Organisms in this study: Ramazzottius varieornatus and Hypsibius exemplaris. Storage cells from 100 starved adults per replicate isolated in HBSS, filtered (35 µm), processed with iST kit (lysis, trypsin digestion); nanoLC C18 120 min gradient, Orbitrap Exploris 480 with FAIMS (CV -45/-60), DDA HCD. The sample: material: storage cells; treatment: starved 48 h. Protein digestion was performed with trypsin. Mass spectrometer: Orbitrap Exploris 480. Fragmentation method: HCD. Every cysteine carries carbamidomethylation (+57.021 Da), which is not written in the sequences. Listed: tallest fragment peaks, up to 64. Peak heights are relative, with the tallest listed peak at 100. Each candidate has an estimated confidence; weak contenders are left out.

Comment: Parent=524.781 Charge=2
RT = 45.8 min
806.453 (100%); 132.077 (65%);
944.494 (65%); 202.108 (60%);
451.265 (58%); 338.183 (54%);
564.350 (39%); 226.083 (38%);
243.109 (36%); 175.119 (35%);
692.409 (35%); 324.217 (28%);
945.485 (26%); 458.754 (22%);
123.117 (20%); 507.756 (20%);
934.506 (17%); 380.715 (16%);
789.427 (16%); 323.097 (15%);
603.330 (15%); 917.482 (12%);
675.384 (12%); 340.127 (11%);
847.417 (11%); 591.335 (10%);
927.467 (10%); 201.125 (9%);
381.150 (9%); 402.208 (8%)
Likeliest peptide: NQNQLLYR 99%
Explained intensity: 53%
Protein match: Cullin-4 (BV898_09705, A0A1W0WLY2)
Precursor neutral mass: 1047.547 Da
Ion assignments:
ion	m/z
y1	175.119
b2-NH3	226.083
b2	243.109
y2	338.183
b3-NH3	340.127
y3	451.265
y4	564.350
y5-NH3	675.384
y5	692.409
y6-NH3	789.427
y6	806.453
y7-NH3	917.482
y7	934.506